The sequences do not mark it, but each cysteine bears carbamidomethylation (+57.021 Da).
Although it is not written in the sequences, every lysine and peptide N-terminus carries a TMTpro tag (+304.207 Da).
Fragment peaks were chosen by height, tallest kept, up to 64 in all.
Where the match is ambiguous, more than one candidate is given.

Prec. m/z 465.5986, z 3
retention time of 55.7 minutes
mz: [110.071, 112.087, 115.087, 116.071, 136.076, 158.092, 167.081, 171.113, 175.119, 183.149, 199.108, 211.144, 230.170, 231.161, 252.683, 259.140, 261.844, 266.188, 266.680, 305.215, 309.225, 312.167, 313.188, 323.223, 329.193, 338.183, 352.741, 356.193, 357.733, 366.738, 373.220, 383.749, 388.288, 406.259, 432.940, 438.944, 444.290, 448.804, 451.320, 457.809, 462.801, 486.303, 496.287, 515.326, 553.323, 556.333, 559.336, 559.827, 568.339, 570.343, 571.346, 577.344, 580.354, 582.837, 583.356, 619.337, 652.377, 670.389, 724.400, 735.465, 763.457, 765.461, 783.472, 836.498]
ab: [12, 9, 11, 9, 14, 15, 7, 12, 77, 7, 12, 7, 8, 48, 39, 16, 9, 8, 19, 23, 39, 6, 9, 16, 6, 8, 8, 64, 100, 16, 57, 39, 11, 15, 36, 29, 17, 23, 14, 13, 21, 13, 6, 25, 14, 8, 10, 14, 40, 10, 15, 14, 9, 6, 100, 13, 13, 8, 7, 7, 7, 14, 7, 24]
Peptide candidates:
* RALS[+79.9663]PLPTR 99%
Modifications: phosphorylation on S4; Formula: C52[13C]7H105N16[15N]2O18P; Protein match: Pleckstrin homology-like domain family B member 1 (PHLDB1, Q86UU1); Residues: 467-475; Taxon: Homo sapiens; Precursor neutral mass: 1393.774 Da
Assigned peaks:
112.087	imm. R-17
158.092	y1-17
171.113	internal PT-28
175.119	y1
183.149	internal PL-28
199.108	internal PT
211.144	internal PL
231.161	b1^2
259.140	y2-17
266.680	b2^2
305.215	whole tag
323.223	b3^2
356.193	y3-17
357.733	b4-98^2
373.220	y3
406.259	b5-98^2
432.940	prec-98^3
462.801	b6-98^2
486.303	y4
515.326	b2-17
583.356	y5
652.377	y6-98
765.461	y7-98
836.498	y8-98

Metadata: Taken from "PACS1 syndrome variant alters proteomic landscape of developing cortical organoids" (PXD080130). The sample was sourced from Homo sapiens. Organoids were sonicated and digested with trypsin on S-Traps, then labelled in five TMTpro 16-plexes with a pooled reference channel. Peptides were split for high-pH reverse-phase fractionation (8 fractions) and Fe-NTA phosphopeptide enrichment (5 fractions), then analysed on an Orbitrap Fusion Lumos. Enzyme used for proteolysis: trypsin. Instrument: Orbitrap Fusion Lumos, HCD.